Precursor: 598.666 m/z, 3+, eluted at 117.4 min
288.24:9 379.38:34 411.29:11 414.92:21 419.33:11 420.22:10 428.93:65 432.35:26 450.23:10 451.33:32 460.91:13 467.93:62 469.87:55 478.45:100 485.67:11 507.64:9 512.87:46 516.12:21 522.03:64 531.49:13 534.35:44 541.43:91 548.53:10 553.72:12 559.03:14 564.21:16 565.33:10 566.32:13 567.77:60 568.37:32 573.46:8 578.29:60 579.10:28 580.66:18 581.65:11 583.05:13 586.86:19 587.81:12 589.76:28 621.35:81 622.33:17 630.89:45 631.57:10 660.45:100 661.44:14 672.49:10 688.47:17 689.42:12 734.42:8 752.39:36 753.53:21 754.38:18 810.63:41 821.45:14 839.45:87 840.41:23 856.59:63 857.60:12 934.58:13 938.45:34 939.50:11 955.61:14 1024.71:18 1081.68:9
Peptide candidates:
- [+304.2071]-LLEPVVSMSDMLR | 99%
Modifications: a TMTpro tag on the N-terminus | Formula: C72[13C]7H137N17[15N]2O23S2 | Intensity explained: 57% | Cleavages seen: 10 of 12 | Organism: Homo sapiens | Measured neutral mass: 1792.976 Da | Order not fixed by the main ion series: L1-L2, P4-V5
Marked peaks:
- 288.24: y2
- 419.33: y3
- 469.87: y8 2+
- 478.45: b6 2+
- 512.87: b7-H2O 2+
- 522.03: b7 2+
- 531.49: b2
- 534.35: y4
- 567.77: y10 2+
- 621.35: y5
- 622.33: y5 13C
- 630.89: b9 2+
- 660.45: b3
- 661.44: b3 13C
- 688.47: b10 2+
- 734.42: y6-H2O
- 752.39: y6
- 753.53: y6 13C
- 810.63: b12 2+
- 821.45: y7-H2O
- 839.45: y7
- 840.41: y7 13C
- 856.59: b5
- 857.60: b5 13C
- 938.45: y8
- 939.50: y8 13C
- 955.61: b6
- 1024.71: b7-H2O

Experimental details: Organism of origin: Homo sapiens. Enzyme: trypsin. MS2 spectra: CID, acquired on Orbitrap Fusion Lumos. Fragment masses are of low resolution, good to about 0.5 m/z.